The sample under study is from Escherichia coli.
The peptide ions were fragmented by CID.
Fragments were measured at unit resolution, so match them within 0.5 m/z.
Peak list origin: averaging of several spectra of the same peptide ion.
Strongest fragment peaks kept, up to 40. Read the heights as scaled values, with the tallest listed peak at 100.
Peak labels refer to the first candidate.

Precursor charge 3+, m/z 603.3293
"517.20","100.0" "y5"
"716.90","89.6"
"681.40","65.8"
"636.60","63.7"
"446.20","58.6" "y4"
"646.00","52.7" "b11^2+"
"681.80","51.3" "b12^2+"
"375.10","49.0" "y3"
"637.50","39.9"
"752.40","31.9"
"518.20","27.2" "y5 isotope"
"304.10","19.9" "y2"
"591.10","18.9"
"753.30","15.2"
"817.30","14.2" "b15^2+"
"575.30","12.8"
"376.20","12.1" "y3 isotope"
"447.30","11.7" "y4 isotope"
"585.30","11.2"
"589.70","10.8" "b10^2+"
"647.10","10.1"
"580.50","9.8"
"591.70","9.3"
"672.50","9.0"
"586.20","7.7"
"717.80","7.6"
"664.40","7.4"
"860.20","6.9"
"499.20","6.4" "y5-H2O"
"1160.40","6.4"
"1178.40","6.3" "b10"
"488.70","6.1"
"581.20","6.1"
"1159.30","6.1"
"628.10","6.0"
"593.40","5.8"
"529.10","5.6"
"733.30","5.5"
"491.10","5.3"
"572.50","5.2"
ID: LC(+57.02)FAKKESTLLAAAER
Est. probability: 0.90
Chemical formula: C79H134N22O24S | Theoretical neutral mass: 1806.9662 Da | Share of listed intensity explained: 47% | Protein match: Methionine aminotransferase (ybdL, P77806) | Residues: 367-382 | Taxon: Escherichia coli | Order not shown by the fragments: L1-L10